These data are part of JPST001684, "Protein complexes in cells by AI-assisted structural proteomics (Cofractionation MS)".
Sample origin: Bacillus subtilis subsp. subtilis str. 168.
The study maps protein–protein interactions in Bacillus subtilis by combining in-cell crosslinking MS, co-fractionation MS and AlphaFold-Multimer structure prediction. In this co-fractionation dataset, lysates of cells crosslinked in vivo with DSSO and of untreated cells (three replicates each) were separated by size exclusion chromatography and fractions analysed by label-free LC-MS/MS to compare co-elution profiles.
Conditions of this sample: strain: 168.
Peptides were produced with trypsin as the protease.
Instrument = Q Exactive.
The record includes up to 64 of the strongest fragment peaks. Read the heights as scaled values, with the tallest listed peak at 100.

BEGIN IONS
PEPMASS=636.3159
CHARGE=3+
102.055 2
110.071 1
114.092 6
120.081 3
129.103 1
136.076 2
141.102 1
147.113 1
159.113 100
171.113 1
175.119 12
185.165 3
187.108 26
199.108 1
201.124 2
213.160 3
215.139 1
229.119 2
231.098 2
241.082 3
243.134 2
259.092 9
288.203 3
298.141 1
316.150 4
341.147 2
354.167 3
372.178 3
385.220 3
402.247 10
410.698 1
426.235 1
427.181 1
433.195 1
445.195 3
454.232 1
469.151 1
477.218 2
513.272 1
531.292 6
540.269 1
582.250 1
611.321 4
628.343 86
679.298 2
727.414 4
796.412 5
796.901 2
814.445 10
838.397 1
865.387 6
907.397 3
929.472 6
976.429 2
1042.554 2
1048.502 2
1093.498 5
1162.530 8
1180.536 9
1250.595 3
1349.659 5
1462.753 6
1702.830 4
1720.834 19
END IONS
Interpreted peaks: [(175.119, "y1 +R"), (288.203, "y2 +I"), (402.247, "y3 +N"), (531.292, "y4 +E"), (628.343, "y5 +P"), (727.414, "y6 +V"), (814.445, "y7 +S"), (929.472, "y8 +D"), (1042.554, "y9 +L"), (1250.595, "y11 +AD[+21.9819]"), (1349.659, "y12 +V"), (1462.753, "y13 +L"), (796.412, "y14^2 +E"), (1720.834, "y15 +E"), (187.108, "b2 +SV"), (316.150, "b3 +E"), (445.195, "b4 +E"), (865.387, "b8"), (1093.498, "b10 +LD"), (1180.536, "b11 +S"), (385.220, "y3-NH3"), (513.272, "y4-H2O"), (611.321, "y5-NH3"), (1702.830, "y15-H2O"), (298.141, "b3-H2O"), (427.181, "b4-H2O"), (540.269, "b5-H2O"), (1162.530, "b11-H2O"), (159.113, "a2"), (171.113, "VA internal"), (185.165, "LV-CO internal"), (201.124, "VE-CO internal"), (213.160, "LV internal"), (215.139, "EL-CO internal"), (229.119, "VE internal"), (231.098, "EE-CO internal"), (241.082, "EE-H2O internal"), (243.134, "EL internal"), (259.092, "EE internal"), (341.147, "PEN internal"), (354.167, "EEL-H2O internal"), (372.178, "EEL internal"), (454.232, "PENI internal"), (102.055, "imm E")]
Putative peptide: SVEELVADLDSVPENIR, carrying a sodium ion in place of a proton (+21.982 Da) at an undetermined site (probable, 90%)
Species: Bacillus subtilis; Observed mass: 1905.926 Da